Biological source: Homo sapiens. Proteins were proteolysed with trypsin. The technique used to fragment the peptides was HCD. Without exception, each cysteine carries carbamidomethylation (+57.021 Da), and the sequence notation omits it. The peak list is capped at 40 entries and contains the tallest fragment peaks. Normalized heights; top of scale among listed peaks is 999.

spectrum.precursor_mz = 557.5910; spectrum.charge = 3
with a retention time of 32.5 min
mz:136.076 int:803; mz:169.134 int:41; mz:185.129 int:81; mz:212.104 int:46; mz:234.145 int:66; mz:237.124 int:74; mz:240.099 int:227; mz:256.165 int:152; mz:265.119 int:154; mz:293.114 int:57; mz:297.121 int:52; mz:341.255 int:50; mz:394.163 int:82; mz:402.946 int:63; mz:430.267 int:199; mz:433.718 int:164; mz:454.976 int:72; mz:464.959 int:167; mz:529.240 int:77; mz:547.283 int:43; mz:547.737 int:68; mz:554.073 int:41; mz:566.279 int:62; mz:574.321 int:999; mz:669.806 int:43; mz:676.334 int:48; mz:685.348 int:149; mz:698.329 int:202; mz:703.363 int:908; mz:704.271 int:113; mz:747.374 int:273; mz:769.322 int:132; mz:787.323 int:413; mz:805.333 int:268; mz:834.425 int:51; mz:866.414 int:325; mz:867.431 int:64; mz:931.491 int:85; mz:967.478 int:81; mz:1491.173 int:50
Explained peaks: {"234.145": "y2", "430.267": "y4", "574.321": "y6", "703.363": "y7", "433.718": "y8²⁺", "967.478": "y9", "805.333": "b7", "685.348": "y7-H2O", "698.329": "y13-H2O²⁺", "240.099": "b2-H2O", "297.121": "b3-H2O", "787.323": "b7-H2O", "237.124": "internal TY-CO", "265.119": "internal TY", "293.114": "internal YE", "394.163": "internal YET", "136.076": "imm. Y"}
Plausible peptides: {"EQGPYETYEGSPVSK": "strong"}
Elemental formula: C73H107N17O28; Theoretical neutral mass: 1669.7471 Da; Mass error: +2.4 ppm; Bonds covered: 6 of 14; Protein: Ribonucleoside-diphosphate reductase large subunit (RRM1, P23921); Organism: Homo sapiens; Order taken from the database: E1-E6, G10-S11, P12-V13, S14-K15